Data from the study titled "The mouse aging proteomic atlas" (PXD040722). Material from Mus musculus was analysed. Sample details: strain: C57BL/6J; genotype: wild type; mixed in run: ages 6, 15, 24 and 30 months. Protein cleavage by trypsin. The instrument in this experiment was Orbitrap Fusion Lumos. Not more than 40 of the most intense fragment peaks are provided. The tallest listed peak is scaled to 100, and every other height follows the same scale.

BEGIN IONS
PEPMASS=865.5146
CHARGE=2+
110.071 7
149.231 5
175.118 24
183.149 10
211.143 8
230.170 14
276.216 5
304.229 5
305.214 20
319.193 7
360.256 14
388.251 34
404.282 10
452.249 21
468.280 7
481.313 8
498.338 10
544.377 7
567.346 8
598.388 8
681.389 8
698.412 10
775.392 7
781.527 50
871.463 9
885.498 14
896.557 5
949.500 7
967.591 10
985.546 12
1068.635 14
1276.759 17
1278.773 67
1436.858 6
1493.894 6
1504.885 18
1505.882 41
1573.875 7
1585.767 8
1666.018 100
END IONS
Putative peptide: (+304.21)-M(+15.99)PITADLVAPILR 0.99
Calculated mass: 1729.0133 Da | Mass error: +0.8 ppm | Bond coverage: 7 of 12 | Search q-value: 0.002 | Species: Mus musculus | Neutral mass: 1729.015 Da | Residues whose order the peaks leave open: P2-I3, L7-A9, P10-L12
Peak labels:
ion	m/z
y1+	175.118
cleaved tag	305.214
b1+	452.249
y4-NH3+	481.313
y4+	498.338
b3-CH4SO+	598.388
y7+	781.527
b6-CH4SO+	885.498
y8+	896.557
b6+	949.500
y9+	967.591
y10+	1068.635
y12+	1278.773